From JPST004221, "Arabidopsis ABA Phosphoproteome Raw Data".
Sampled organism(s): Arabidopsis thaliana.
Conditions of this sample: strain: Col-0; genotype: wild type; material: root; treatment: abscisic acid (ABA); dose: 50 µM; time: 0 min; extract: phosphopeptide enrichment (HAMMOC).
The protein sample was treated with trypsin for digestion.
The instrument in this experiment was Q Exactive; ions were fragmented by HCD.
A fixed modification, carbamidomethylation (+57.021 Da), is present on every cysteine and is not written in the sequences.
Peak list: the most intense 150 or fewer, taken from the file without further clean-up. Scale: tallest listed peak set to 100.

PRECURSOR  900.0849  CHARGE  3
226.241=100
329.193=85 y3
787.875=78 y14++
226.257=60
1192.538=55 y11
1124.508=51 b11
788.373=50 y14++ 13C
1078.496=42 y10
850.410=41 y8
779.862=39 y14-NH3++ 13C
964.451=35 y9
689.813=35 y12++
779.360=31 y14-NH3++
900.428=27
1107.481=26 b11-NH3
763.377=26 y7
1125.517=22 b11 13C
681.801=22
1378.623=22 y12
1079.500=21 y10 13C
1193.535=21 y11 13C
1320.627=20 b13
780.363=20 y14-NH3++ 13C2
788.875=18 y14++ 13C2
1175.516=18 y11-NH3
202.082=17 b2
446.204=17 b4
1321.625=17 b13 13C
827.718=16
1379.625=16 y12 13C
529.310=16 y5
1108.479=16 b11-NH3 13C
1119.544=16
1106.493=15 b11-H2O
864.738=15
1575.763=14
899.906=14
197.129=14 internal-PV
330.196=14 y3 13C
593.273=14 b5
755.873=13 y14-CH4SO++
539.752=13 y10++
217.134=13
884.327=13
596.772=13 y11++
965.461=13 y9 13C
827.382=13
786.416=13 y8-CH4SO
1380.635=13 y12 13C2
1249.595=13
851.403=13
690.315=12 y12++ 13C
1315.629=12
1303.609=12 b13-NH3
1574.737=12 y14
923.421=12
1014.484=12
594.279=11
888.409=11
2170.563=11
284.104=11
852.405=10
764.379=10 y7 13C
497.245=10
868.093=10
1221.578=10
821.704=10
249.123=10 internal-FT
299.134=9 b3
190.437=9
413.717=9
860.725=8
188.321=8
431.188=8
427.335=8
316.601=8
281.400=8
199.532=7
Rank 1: NSPFFTTNSGAPVWNNNSSM(ox)TVGPR
Certainty: 99%
Other candidates: nothing close
PTMs: oxidation on M20
Theoretical neutral mass: 2697.2242 Da
Matched intensity: 66%
Backbone bonds with an ion: 13 of 24
Stretches of unproven order: N1-S2, T6-A11, P12-V13, S19-M20, T21-V22, G23-R25